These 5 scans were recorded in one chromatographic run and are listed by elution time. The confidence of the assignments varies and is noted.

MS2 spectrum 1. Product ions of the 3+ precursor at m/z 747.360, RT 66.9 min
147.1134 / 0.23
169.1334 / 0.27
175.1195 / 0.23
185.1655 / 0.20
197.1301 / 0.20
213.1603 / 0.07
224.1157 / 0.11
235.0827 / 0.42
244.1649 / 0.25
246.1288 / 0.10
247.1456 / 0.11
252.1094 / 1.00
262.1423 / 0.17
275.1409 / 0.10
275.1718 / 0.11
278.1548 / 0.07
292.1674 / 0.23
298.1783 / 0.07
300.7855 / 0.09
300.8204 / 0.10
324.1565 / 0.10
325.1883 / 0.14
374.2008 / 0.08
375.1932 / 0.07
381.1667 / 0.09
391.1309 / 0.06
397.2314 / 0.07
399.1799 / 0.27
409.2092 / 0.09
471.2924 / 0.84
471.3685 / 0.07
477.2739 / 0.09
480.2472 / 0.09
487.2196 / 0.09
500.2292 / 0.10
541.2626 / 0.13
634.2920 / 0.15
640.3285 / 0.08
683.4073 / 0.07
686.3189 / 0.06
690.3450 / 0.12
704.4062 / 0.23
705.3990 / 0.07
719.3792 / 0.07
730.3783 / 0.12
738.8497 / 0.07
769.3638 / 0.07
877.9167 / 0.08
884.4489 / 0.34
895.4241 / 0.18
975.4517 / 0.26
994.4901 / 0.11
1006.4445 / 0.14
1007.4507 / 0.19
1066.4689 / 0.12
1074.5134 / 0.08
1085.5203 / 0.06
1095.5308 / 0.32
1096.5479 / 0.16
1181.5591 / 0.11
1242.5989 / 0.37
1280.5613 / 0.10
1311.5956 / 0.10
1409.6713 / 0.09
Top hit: GTVGDWKNHFTVSQAEAFDK picked at isotope +3 (prob. 0.85); alternatively GTVGDWKN[+0.9840]HFTVSQAEAFDK picked at isotope +2 (prob. 0.05)
Molecular formula: C100H145N27O32; Bond coverage: 9 of 19; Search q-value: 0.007
Peak identities for the leading candidate:
147.1134 / 0.23 [y1]
169.1334 / 0.27 [n/a]
175.1195 / 0.23 [n/a]
185.1655 / 0.20 [n/a]
197.1301 / 0.20 [n/a]
213.1603 / 0.07 [n/a]
224.1157 / 0.11 [n/a]
235.0827 / 0.42 [n/a]
244.1649 / 0.25 [n/a]
246.1288 / 0.10 [n/a]
247.1456 / 0.11 [n/a]
252.1094 / 1.00 [n/a]
262.1423 / 0.17 [y2]
275.1409 / 0.10 [n/a]
275.1718 / 0.11 [n/a]
278.1548 / 0.07 [n/a]
292.1674 / 0.23 [n/a]
298.1783 / 0.07 [n/a]
300.7855 / 0.09 [n/a]
300.8204 / 0.10 [n/a]
324.1565 / 0.10 [n/a]
325.1883 / 0.14 [n/a]
374.2008 / 0.08 [n/a]
375.1932 / 0.07 [n/a]
381.1667 / 0.09 [n/a]
391.1309 / 0.06 [n/a]
397.2314 / 0.07 [n/a]
399.1799 / 0.27 [n/a]
409.2092 / 0.09 [y3]
471.2924 / 0.84 [n/a]
471.3685 / 0.07 [n/a]
477.2739 / 0.09 [n/a]
480.2472 / 0.09 [y4]
487.2196 / 0.09 [n/a]
500.2292 / 0.10 [n/a]
541.2626 / 0.13 [n/a]
634.2920 / 0.15 [n/a]
640.3285 / 0.08 [n/a]
683.4073 / 0.07 [n/a]
686.3189 / 0.06 [n/a]
690.3450 / 0.12 [y12++]
704.4062 / 0.23 [n/a]
705.3990 / 0.07 [n/a]
719.3792 / 0.07 [n/a]
730.3783 / 0.12 [n/a]
738.8497 / 0.07 [y13-NH3++]
769.3638 / 0.07 [n/a]
877.9167 / 0.08 [n/a]
884.4489 / 0.34 [n/a]
895.4241 / 0.18 [y8]
975.4517 / 0.26 [n/a]
994.4901 / 0.11 [y9]
1006.4445 / 0.14 [n/a]
1007.4507 / 0.19 [n/a]
1066.4689 / 0.12 [n/a]
1074.5134 / 0.08 [n/a]
1085.5203 / 0.06 [n/a]
1095.5308 / 0.32 [y10]
1096.5479 / 0.16 [n/a]
1181.5591 / 0.11 [n/a]
1242.5989 / 0.37 [y11]
1280.5613 / 0.10 [n/a]
1311.5956 / 0.10 [n/a]
1409.6713 / 0.09 [n/a]

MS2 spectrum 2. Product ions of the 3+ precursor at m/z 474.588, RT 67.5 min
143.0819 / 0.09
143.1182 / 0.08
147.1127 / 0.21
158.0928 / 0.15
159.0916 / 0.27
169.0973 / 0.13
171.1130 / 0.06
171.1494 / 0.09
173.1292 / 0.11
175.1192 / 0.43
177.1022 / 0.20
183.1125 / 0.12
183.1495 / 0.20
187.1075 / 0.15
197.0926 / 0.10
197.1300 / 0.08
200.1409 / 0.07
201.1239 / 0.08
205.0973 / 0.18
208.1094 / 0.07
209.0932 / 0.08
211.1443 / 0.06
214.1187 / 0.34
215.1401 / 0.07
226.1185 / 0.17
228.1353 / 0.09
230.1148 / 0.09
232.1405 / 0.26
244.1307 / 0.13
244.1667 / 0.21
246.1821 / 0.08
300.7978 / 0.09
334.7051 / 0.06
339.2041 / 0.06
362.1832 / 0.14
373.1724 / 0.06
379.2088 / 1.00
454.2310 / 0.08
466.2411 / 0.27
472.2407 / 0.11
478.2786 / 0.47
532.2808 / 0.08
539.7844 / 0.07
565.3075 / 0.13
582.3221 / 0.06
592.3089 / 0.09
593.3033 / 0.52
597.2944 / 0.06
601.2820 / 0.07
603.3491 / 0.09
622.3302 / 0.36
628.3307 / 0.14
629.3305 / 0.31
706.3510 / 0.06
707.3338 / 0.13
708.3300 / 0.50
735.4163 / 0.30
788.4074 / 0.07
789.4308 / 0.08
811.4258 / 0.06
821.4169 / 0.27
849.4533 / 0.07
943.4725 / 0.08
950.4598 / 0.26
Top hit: KVDKELDDVFGR picked at isotope +1 (prob. 0.99)
Molecular formula: C62H101N17O21; Bond coverage: 10 of 11; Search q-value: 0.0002; From protein: Cytochrome P450 4V2 (Cyp4v2, A2RRT9); Residues: 354-365
Peak identities:
143.0819 / 0.09 [n/a]
143.1182 / 0.08 [n/a]
147.1127 / 0.21 [n/a]
158.0928 / 0.15 [y1-NH3]
159.0916 / 0.27 [n/a]
169.0973 / 0.13 [n/a]
171.1130 / 0.06 [n/a]
171.1494 / 0.09 [n/a]
173.1292 / 0.11 [n/a]
175.1192 / 0.43 [y1]
177.1022 / 0.20 [internal FG-CO]
183.1125 / 0.12 [n/a]
183.1495 / 0.20 [n/a]
187.1075 / 0.15 [n/a]
197.0926 / 0.10 [n/a]
197.1300 / 0.08 [n/a]
200.1409 / 0.07 [n/a]
201.1239 / 0.08 [n/a]
205.0973 / 0.18 [internal FG]
208.1094 / 0.07 [n/a]
209.0932 / 0.08 [n/a]
211.1443 / 0.06 [b2-NH3]
214.1187 / 0.34 [n/a]
215.1401 / 0.07 [n/a]
226.1185 / 0.17 [n/a]
228.1353 / 0.09 [n/a]
230.1148 / 0.09 [n/a]
232.1405 / 0.26 [y2]
244.1307 / 0.13 [internal DK]
244.1667 / 0.21 [n/a]
246.1821 / 0.08 [n/a]
300.7978 / 0.09 [n/a]
334.7051 / 0.06 [n/a]
339.2041 / 0.06 [n/a]
362.1832 / 0.14 [y3-NH3]
373.1724 / 0.06 [internal DKE]
379.2088 / 1.00 [y3]
454.2310 / 0.08 [n/a]
466.2411 / 0.27 [n/a]
472.2407 / 0.11 [b8++]
478.2786 / 0.47 [y4]
532.2808 / 0.08 [n/a]
539.7844 / 0.07 [y9++]
565.3075 / 0.13 [n/a]
582.3221 / 0.06 [b5-H2O]
592.3089 / 0.09 [n/a]
593.3033 / 0.52 [y5]
597.2944 / 0.06 [y10++]
601.2820 / 0.07 [n/a]
603.3491 / 0.09 [n/a]
622.3302 / 0.36 [n/a]
628.3307 / 0.14 [n/a]
629.3305 / 0.31 [n/a]
706.3510 / 0.06 [n/a]
707.3338 / 0.13 [n/a]
708.3300 / 0.50 [y6]
735.4163 / 0.30 [n/a]
788.4074 / 0.07 [n/a]
789.4308 / 0.08 [n/a]
811.4258 / 0.06 [b7-NH3]
821.4169 / 0.27 [y7]
849.4533 / 0.07 [n/a]
943.4725 / 0.08 [b8]
950.4598 / 0.26 [y8]

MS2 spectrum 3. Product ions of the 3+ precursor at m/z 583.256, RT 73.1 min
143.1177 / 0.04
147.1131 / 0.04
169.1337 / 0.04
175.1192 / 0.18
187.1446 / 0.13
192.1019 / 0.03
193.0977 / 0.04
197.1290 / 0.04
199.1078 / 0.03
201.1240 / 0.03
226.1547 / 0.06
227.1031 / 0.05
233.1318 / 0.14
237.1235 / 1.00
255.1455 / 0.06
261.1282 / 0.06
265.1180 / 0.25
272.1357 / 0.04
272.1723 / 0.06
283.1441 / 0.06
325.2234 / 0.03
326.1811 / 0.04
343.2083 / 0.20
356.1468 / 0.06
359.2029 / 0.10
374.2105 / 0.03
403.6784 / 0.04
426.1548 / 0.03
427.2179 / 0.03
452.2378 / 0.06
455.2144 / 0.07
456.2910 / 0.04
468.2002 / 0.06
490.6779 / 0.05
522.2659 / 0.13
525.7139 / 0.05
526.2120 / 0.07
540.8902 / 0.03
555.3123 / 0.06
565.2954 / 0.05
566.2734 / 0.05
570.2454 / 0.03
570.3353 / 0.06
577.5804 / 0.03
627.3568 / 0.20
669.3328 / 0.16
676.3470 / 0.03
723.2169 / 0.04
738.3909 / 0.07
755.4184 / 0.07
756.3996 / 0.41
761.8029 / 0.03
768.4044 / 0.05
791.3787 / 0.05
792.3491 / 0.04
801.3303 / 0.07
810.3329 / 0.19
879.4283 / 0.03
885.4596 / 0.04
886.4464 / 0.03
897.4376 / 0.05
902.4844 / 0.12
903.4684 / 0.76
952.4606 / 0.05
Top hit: KPEEVDDEVFYSPR, carrying a calcium ion in place of two protons (+37.947 Da) at an undetermined site (prob. 0.90)
From protein: Ornithine transcarbamylase, mitochondrial (Otc, P00481); Residues: 307-320
Peak identities:
143.1177 / 0.04 [n/a]
147.1131 / 0.04 [n/a]
169.1337 / 0.04 [n/a]
175.1192 / 0.18 [y1]
187.1446 / 0.13 [n/a]
192.1019 / 0.03 [n/a]
193.0977 / 0.04 [n/a]
197.1290 / 0.04 [n/a]
199.1078 / 0.03 [n/a]
201.1240 / 0.03 [n/a]
226.1547 / 0.06 [b2]
227.1031 / 0.05 [n/a]
233.1318 / 0.14 [n/a]
237.1235 / 1.00 [n/a]
255.1455 / 0.06 [y2-NH3]
261.1282 / 0.06 [n/a]
265.1180 / 0.25 [n/a]
272.1357 / 0.04 [n/a]
272.1723 / 0.06 [y2]
283.1441 / 0.06 [n/a]
325.2234 / 0.03 [n/a]
326.1811 / 0.04 [n/a]
343.2083 / 0.20 [n/a]
356.1468 / 0.06 [internal PEE]
359.2029 / 0.10 [y3]
374.2105 / 0.03 [n/a]
403.6784 / 0.04 [n/a]
426.1548 / 0.03 [b7++]
427.2179 / 0.03 [n/a]
452.2378 / 0.06 [n/a]
455.2144 / 0.07 [internal PEEV]
456.2910 / 0.04 [n/a]
468.2002 / 0.06 [n/a]
490.6779 / 0.05 [b8++]
522.2659 / 0.13 [y4]
525.7139 / 0.05 [y8++]
526.2120 / 0.07 [y8++ 13C]
540.8902 / 0.03 [n/a]
555.3123 / 0.06 [n/a]
565.2954 / 0.05 [b5-H2O]
566.2734 / 0.05 [b5-NH3]
570.2454 / 0.03 [n/a]
570.3353 / 0.06 [n/a]
577.5804 / 0.03 [precursor-NH3+++]
627.3568 / 0.20 [n/a]
669.3328 / 0.16 [y5]
676.3470 / 0.03 [n/a]
723.2169 / 0.04 [internal PEEVDD[+37.9469]]
738.3909 / 0.07 [n/a]
755.4184 / 0.07 [n/a]
756.3996 / 0.41 [n/a]
761.8029 / 0.03 [y12++]
768.4044 / 0.05 [y6]
791.3787 / 0.05 [n/a]
792.3491 / 0.04 [n/a]
801.3303 / 0.07 [y13-H2O++]
810.3329 / 0.19 [y13++]
879.4283 / 0.03 [y7-H2O]
885.4596 / 0.04 [n/a]
886.4464 / 0.03 [n/a]
897.4376 / 0.05 [y7]
902.4844 / 0.12 [n/a]
903.4684 / 0.76 [n/a]
952.4606 / 0.05 [n/a]

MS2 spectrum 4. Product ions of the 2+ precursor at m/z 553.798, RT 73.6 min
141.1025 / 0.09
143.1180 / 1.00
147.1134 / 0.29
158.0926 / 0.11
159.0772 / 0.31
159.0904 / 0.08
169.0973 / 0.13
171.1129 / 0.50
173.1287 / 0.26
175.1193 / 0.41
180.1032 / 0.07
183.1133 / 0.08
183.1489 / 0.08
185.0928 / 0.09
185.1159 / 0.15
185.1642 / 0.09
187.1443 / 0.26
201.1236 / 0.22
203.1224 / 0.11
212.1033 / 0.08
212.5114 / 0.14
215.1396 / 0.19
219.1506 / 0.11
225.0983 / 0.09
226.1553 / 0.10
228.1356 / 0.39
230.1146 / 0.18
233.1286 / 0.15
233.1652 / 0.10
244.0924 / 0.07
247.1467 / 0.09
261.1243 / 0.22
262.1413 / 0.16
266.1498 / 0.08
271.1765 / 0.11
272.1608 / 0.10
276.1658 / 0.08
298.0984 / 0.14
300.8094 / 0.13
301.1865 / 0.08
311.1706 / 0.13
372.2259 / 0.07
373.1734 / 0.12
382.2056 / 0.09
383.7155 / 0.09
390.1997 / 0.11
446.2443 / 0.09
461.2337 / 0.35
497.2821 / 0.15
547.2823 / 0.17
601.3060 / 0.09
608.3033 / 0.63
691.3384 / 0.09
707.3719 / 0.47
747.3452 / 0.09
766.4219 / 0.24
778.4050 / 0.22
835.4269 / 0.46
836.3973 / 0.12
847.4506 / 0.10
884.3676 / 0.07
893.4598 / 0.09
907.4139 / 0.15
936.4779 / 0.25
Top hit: GLTGAVFAQDK (prob. 0.99)
Molecular formula: C49H79N13O16; Bond coverage: 9 of 10; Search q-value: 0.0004
Peak identities:
141.1025 / 0.09 [n/a]
143.1180 / 1.00 [a2]
147.1134 / 0.29 [y1]
158.0926 / 0.11 [n/a]
159.0772 / 0.31 [internal TG]
159.0904 / 0.08 [n/a]
169.0973 / 0.13 [n/a]
171.1129 / 0.50 [b2]
173.1287 / 0.26 [n/a]
175.1193 / 0.41 [n/a]
180.1032 / 0.07 [n/a]
183.1133 / 0.08 [n/a]
183.1489 / 0.08 [n/a]
185.0928 / 0.09 [n/a]
185.1159 / 0.15 [n/a]
185.1642 / 0.09 [n/a]
187.1443 / 0.26 [internal LT-CO]
201.1236 / 0.22 [n/a]
203.1224 / 0.11 [n/a]
212.1033 / 0.08 [internal TGA-H2O]
212.5114 / 0.14 [n/a]
215.1396 / 0.19 [internal LT]
219.1506 / 0.11 [n/a]
225.0983 / 0.09 [n/a]
226.1553 / 0.10 [n/a]
228.1356 / 0.39 [internal GAV]
230.1146 / 0.18 [internal TGA]
233.1286 / 0.15 [n/a]
233.1652 / 0.10 [n/a]
244.0924 / 0.07 [internal QD]
247.1467 / 0.09 [n/a]
261.1243 / 0.22 [n/a]
262.1413 / 0.16 [y2]
266.1498 / 0.08 [n/a]
271.1765 / 0.11 [n/a]
272.1608 / 0.10 [b3]
276.1658 / 0.08 [n/a]
298.0984 / 0.14 [n/a]
300.8094 / 0.13 [n/a]
301.1865 / 0.08 [n/a]
311.1706 / 0.13 [b4-H2O]
372.2259 / 0.07 [n/a]
373.1734 / 0.12 [y3-NH3]
382.2056 / 0.09 [b5-H2O]
383.7155 / 0.09 [n/a]
390.1997 / 0.11 [y3]
446.2443 / 0.09 [n/a]
461.2337 / 0.35 [y4]
497.2821 / 0.15 [n/a]
547.2823 / 0.17 [n/a]
601.3060 / 0.09 [n/a]
608.3033 / 0.63 [y5]
691.3384 / 0.09 [n/a]
707.3719 / 0.47 [y6]
747.3452 / 0.09 [n/a]
766.4219 / 0.24 [n/a]
778.4050 / 0.22 [y7]
835.4269 / 0.46 [y8]
836.3973 / 0.12 [n/a]
847.4506 / 0.10 [n/a]
884.3676 / 0.07 [n/a]
893.4598 / 0.09 [n/a]
907.4139 / 0.15 [n/a]
936.4779 / 0.25 [y9]

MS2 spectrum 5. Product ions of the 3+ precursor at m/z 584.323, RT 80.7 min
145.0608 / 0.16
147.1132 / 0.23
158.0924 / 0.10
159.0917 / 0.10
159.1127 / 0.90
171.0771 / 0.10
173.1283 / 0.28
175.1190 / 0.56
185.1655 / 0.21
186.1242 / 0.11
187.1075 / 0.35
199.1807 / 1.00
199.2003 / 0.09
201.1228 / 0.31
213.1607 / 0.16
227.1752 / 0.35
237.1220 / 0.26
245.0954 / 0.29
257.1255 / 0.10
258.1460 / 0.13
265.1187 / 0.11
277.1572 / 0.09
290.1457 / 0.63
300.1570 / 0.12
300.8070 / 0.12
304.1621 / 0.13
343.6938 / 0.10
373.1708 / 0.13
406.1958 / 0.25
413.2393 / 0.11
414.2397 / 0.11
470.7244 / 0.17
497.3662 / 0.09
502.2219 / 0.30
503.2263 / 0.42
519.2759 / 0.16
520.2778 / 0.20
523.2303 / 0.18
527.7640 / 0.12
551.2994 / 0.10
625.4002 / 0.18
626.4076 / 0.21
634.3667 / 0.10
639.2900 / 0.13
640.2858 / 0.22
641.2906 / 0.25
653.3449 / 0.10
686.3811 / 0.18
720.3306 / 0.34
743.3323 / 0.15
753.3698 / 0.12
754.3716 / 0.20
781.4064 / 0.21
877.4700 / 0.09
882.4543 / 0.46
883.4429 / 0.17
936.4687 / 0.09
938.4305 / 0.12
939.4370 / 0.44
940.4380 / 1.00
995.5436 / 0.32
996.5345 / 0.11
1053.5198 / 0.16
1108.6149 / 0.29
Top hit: SVAGQTVLITGAGH[+57.0215]GIGR (prob. 0.35); alternatively other (prob. 0.65)
Peak identities:
145.0608 / 0.16 [n/a]
147.1132 / 0.23 [n/a]
158.0924 / 0.10 [y1-NH3]
159.0917 / 0.10 [n/a]
159.1127 / 0.90 [a2]
171.0771 / 0.10 [n/a]
173.1283 / 0.28 [n/a]
175.1190 / 0.56 [y1]
185.1655 / 0.21 [n/a]
186.1242 / 0.11 [n/a]
187.1075 / 0.35 [b2]
199.1807 / 1.00 [n/a]
199.2003 / 0.09 [n/a]
201.1228 / 0.31 [n/a]
213.1607 / 0.16 [n/a]
227.1752 / 0.35 [n/a]
237.1220 / 0.26 [n/a]
245.0954 / 0.29 [n/a]
257.1255 / 0.10 [internal AGQ]
258.1460 / 0.13 [b3]
265.1187 / 0.11 [n/a]
277.1572 / 0.09 [n/a]
290.1457 / 0.63 [n/a]
300.1570 / 0.12 [n/a]
300.8070 / 0.12 [n/a]
304.1621 / 0.13 [n/a]
343.6938 / 0.10 [n/a]
373.1708 / 0.13 [n/a]
406.1958 / 0.25 [n/a]
413.2393 / 0.11 [n/a]
414.2397 / 0.11 [n/a]
470.7244 / 0.17 [n/a]
497.3662 / 0.09 [n/a]
502.2219 / 0.30 [n/a]
503.2263 / 0.42 [n/a]
519.2759 / 0.16 [n/a]
520.2778 / 0.20 [n/a]
523.2303 / 0.18 [n/a]
527.7640 / 0.12 [n/a]
551.2994 / 0.10 [n/a]
625.4002 / 0.18 [n/a]
626.4076 / 0.21 [n/a]
634.3667 / 0.10 [n/a]
639.2900 / 0.13 [n/a]
640.2858 / 0.22 [n/a]
641.2906 / 0.25 [n/a]
653.3449 / 0.10 [y6]
686.3811 / 0.18 [n/a]
720.3306 / 0.34 [n/a]
743.3323 / 0.15 [n/a]
753.3698 / 0.12 [n/a]
754.3716 / 0.20 [n/a]
781.4064 / 0.21 [y8]
877.4700 / 0.09 [n/a]
882.4543 / 0.46 [y9]
883.4429 / 0.17 [n/a]
936.4687 / 0.09 [n/a]
938.4305 / 0.12 [n/a]
939.4370 / 0.44 [n/a]
940.4380 / 1.00 [n/a]
995.5436 / 0.32 [y10]
996.5345 / 0.11 [n/a]
1053.5198 / 0.16 [n/a]
1108.6149 / 0.29 [y11]

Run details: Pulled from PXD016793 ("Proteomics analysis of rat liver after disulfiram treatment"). Material from Rattus norvegicus was analysed. Conditions of this sample: strain: Sprague-Dawley; material: liver; treatment: none (standard diet alone); dose: 0 mg/kg body weight; medium: standard diet; time: 12 weeks. Proteins were proteolysed with trypsin. For these measurements the instrument was Q Exactive and fragmentation was done by HCD.